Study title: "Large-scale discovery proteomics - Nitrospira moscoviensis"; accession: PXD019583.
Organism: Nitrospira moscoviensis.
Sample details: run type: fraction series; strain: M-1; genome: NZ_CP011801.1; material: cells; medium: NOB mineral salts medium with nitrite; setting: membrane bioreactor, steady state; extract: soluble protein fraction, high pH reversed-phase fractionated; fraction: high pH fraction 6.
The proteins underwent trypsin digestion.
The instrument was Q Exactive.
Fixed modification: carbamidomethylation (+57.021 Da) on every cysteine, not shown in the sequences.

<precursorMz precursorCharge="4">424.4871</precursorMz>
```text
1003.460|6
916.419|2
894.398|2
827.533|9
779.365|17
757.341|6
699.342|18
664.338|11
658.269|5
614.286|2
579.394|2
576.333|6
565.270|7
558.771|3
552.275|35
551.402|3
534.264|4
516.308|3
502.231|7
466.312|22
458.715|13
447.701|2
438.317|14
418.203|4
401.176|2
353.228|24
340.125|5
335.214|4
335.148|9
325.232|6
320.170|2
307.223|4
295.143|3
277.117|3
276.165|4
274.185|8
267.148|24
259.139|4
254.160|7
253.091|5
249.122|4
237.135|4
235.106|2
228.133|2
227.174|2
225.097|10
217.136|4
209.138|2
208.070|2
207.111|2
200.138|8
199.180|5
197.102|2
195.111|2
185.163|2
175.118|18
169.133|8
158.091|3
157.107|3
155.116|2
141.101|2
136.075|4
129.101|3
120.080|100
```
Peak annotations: {"175.118": "y1", "418.203": "y3", "565.270": "y4", "664.338": "y5", "779.365": "y6", "916.419": "y7", "458.715": "y7++", "1003.460": "y8", "502.231": "y8++", "558.771": "y9++", "254.160": "b2", "353.228": "b3", "466.312": "b4", "579.394": "b5", "157.107": "y1-H2O", "158.091": "y1-NH3", "401.176": "y3-NH3", "237.135": "b2-NH3", "335.214": "b3-H2O", "325.232": "a3", "438.317": "a4", "551.402": "a5", "197.102": "int. SH-CO", "199.180": "int. LI-CO", "225.097": "int. SH", "227.174": "int. LI", "253.091": "int. HD", "340.125": "int. SHD", "120.080": "imm. F"}
Proposed sequence: RPVLILSHDVFNER
Chance of being right: 99%
Alternatives: none in contention
Formula: C76H123N23O21
Precursor mass error: -4.2 ppm
Cleavages seen: 11 of 13
Measured neutral mass: 1693.919 Da